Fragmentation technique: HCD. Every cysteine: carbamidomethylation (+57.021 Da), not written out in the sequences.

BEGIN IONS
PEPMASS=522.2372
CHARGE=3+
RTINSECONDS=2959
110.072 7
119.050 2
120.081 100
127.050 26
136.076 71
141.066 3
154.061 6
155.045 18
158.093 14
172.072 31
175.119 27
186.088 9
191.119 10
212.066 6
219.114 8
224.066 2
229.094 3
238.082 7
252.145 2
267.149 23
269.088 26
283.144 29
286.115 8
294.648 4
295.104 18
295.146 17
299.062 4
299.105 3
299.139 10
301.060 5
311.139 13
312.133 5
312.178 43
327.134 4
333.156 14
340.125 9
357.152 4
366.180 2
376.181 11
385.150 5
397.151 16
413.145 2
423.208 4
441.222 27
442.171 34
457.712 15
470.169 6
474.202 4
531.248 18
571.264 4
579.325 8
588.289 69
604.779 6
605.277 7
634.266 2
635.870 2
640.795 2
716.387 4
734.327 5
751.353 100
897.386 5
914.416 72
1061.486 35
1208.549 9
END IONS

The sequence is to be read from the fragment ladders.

Precursor neutral mass is 1563.690 Da (m/z 522.2372, charge state 3+).

y series, C-terminal end first, starting from the mass of water plus a proton (19.018):
y1 175.119: +156.101 = R
y2 312.178: +137.059 = H
y3 441.222: +129.044 = E
y4 588.289: +147.067 = F
y5 751.353: +163.064 = Y
y6 914.416: +163.063 = Y
y7 1061.486: +147.070 = F
y8 1208.549: +147.063 = F
Subtract the last y ion from the whole peptide (MH+): 356.15 = a gap that this step does not resolve

The b series goes from the N-terminus, and its starting value is a proton (1.007):
b2 172.072: +171.065 = perhaps G + N (order unknown)
b3 286.115: +114.043 = N
b4 357.152: +71.037 = A

The steps fix {171.065}NAFFYYFEHR, where a mass stands for residues that they leave open.

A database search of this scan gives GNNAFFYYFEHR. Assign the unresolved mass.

171.065: GN, 171.064 by calculation
Whole peptide: calculated 1563.690 Da, measured 1563.690.

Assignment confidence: 99%
What each peak is:
* 110.072 = imm. H
* 120.081 = imm. F
* 136.076 = imm. Y
* 154.061 = b2-H2O
* 155.045 = b2-NH3
* 158.093 = y1-NH3
* 172.072 = b2
* 175.119 = y1
* 186.088 = NA internal
* 191.119 = AF-CO internal
* 219.114 = AF internal
* 229.094 = NN internal
* 267.149 = FF-CO internal
* 269.088 = b3-NH3
* 283.144 = FY-CO internal
* 286.115 = b3
* 294.648 = y4 2+
* 295.146 = FF internal
* 299.139 = YY-CO internal
* 311.139 = FY internal
* 312.178 = y2
* 327.134 = YY internal
* 333.156 = NAF internal
* 340.125 = b4-NH3
* 357.152 = b4
* 366.180 = AFF internal
* 376.181 = y5 2+
* 423.208 = y3-H2O
* 441.222 = y3
* 457.712 = y6 2+
* 474.202 = FYY internal
* 531.248 = y7 2+
* 571.264 = y4-NH3
* 588.289 = y4
* 604.779 = y8 2+
* 605.277 = y8 2+ isotope
* 634.266 = b6-NH3
* 734.327 = y5-NH3
* 751.353 = y5
* 897.386 = y6-NH3
* 914.416 = y6
* 1061.486 = y7
* 1208.549 = y8